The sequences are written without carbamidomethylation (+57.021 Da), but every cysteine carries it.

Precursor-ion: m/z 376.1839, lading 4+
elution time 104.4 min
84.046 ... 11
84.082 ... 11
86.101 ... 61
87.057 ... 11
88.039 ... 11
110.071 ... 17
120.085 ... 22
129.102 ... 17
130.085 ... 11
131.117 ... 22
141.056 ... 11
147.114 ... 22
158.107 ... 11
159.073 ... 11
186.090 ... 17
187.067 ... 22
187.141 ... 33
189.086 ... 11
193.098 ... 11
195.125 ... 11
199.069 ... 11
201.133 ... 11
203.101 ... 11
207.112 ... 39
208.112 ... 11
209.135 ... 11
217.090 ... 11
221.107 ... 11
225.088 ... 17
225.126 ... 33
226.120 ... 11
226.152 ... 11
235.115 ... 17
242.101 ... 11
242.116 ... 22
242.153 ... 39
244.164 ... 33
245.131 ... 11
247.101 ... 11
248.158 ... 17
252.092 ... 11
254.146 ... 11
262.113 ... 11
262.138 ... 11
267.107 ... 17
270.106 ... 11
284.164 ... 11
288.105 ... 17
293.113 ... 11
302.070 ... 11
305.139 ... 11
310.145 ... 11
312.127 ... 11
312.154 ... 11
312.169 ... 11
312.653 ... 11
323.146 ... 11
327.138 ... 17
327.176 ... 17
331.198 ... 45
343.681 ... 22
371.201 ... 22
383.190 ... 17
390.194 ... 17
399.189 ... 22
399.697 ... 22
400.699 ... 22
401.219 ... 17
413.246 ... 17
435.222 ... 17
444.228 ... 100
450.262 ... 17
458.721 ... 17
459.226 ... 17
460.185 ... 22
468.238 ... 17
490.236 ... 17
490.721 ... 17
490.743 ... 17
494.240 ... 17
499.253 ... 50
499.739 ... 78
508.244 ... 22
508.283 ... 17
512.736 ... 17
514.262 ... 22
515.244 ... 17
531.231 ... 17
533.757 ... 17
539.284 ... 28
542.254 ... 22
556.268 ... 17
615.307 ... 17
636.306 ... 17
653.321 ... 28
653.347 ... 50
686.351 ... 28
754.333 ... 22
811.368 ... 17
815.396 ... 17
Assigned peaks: {"y1 +K": 147.114, "y2 +T": 248.158, "y4 +HE": 514.262, "y5 +T": 615.307, "y6 +A": 686.351, "y6²⁺": 343.681, "y7 +E": 815.396, "y8²⁺ +T": 458.721, "y9²⁺ +A": 494.240, "b2 +AD": 187.067, "b4 +TI": 401.219, "b5 +N": 515.244, "y1-H2O": 129.102, "y1-NH3": 130.085, "y7-H2O²⁺": 399.189, "y7-NH3²⁺": 399.697, "y10-H2O²⁺": 542.254, "b3-H2O": 270.106, "b4-H2O": 383.190, "a2": 159.073, "imm(E-H2O)": 84.046, "imm(K-NH3)": 84.082, "imm(N)": 87.057, "imm(D)": 88.039, "imm(H)": 110.071, "y8²⁺ isotope": 459.226}
Interpretation: ADTINATEATHETK
Conf.: 99%
Mods: none
Molecular formula: C61H100N18O26
Precursor mass error: +0.6 ppm
Intensity explained: 23%
Bond coverage: 10 of 13
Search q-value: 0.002
Neutral mass: 1500.706 Da
Residues whose order the peaks leave open: A1-D2, T3-I4, H11-E12

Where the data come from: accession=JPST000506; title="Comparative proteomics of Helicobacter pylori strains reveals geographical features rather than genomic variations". The sample: organism: Helicobacter pylori. The digest was prepared with trypsin.